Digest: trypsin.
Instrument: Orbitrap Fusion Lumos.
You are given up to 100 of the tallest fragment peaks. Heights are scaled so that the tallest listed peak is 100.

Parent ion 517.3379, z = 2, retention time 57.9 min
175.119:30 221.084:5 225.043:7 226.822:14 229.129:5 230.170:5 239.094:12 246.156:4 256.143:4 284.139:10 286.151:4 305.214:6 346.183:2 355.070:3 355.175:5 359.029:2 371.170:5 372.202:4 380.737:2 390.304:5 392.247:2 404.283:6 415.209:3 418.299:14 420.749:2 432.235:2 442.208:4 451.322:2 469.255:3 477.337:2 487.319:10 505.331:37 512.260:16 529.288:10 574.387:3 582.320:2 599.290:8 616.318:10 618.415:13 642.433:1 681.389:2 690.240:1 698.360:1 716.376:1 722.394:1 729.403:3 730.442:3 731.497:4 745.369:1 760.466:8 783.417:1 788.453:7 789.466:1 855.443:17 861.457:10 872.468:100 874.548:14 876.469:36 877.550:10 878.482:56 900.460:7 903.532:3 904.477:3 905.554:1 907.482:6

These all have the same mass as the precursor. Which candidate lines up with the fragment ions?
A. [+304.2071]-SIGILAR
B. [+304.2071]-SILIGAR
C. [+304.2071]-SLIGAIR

B, i.e. [+304.2071]-SILIGAR. Matches (b and y ions) = 5 for A, 7 for B and 5 for C.

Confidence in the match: probable
What each peak is:
505.331: b2
175.119: y1
618.415: b3
487.319: b2-H2O
305.214: intact tag
229.129: y2-NH3
286.151: y3-NH3
731.497: b4
246.156: y2
392.247: b1
477.337: a2
642.433: y6